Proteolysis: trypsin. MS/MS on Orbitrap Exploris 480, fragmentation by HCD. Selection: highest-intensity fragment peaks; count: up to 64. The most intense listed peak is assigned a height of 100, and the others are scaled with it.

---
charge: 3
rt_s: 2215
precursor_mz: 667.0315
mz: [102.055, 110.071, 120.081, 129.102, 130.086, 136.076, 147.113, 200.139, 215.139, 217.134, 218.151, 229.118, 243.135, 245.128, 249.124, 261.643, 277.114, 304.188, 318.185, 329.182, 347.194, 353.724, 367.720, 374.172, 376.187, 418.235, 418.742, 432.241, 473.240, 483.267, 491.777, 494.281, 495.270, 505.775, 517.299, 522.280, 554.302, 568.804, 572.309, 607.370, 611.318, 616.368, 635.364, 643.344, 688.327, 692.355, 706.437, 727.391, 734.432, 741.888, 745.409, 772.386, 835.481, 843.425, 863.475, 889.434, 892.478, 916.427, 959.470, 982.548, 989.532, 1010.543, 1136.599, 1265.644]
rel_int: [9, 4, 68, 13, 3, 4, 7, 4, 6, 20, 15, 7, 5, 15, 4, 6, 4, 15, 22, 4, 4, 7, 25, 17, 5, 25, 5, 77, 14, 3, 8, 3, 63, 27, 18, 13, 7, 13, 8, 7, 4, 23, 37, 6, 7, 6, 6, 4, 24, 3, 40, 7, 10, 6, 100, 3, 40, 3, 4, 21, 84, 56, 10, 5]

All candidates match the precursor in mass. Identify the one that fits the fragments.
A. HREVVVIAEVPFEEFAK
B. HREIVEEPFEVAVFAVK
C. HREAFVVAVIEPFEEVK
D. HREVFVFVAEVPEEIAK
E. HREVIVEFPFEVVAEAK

E
Series b and y, matched ions: 5 for A, 3 for B, 1 for C, 4 for D and 26 for E.

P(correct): 99%
Marked peaks: E immonium at 102.055; H immonium at 110.071; F immonium at 120.081; y1-H2O at 129.102; y1-NH3 at 130.086; y1 at 147.113; y2-H2O at 200.139; internal FP-CO at 217.134; y2 at 218.151; internal EV at 229.118; internal FP at 245.128; b4(2+) at 261.643; b5(2+) at 318.185; y3-H2O at 329.182; y3 at 347.194; b6(2+) at 367.720; internal EFP at 374.172; internal VEF at 376.187; y4 at 418.235; b7(2+) at 432.241; internal VEFP at 473.240; a4 at 494.281; y9(2+) at 495.270; b8(2+) at 505.775; y5 at 517.299; b4 at 522.280; b9(2+) at 554.302; y10(2+) at 568.804; internal PFEVV at 572.309; a5 at 607.370; y6 at 616.368; b5 at 635.364; internal PFEVVA at 643.344; b11(2+) at 692.355; a6 at 706.437; b6 at 734.432; b12(2+) at 741.888; y7 at 745.409; a7 at 835.481; b7 at 863.475; y8 at 892.478; a8 at 982.548; y9 at 989.532; b8 at 1010.543; y10 at 1136.599; y11 at 1265.644